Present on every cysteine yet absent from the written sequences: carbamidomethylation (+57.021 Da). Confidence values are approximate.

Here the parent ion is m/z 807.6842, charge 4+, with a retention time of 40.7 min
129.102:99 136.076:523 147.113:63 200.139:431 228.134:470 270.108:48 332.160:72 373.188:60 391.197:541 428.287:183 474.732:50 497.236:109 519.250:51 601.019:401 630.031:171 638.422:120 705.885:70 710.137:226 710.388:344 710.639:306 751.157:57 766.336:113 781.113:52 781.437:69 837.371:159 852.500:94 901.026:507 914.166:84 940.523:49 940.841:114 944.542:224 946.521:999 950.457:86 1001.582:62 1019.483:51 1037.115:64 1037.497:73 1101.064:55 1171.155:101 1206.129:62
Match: NLYPPSNTPGDALSPGGGLRPNGQTKPLPALK, probability 90%
Chemical formula: C143H231N41O44 | Share of listed intensity explained: 82% | Bonds covered: 10 of 31
Peak assignments: y1-H2O = 129.102, Y immonium = 136.076, y1 = 147.113, a2 = 200.139, b2 = 228.134, PGD internal = 270.108, b3-H2O = 373.188, b3 = 391.197, y4 = 428.287, PPSNT internal = 497.236, y18^3 = 601.019, y19^3 = 630.031, y6 = 638.422, y29^4 = 710.137, y29^4 isotope = 710.388, y29^4 2nd isotope = 710.639, y17^2 = 852.500, y18^2 = 901.026, y28^3 = 914.166, y19^2 = 944.542, y29^3 = 946.521, y24^2 = 1171.155

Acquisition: Source organism: Homo sapiens. The peptide ions were fragmented by HCD.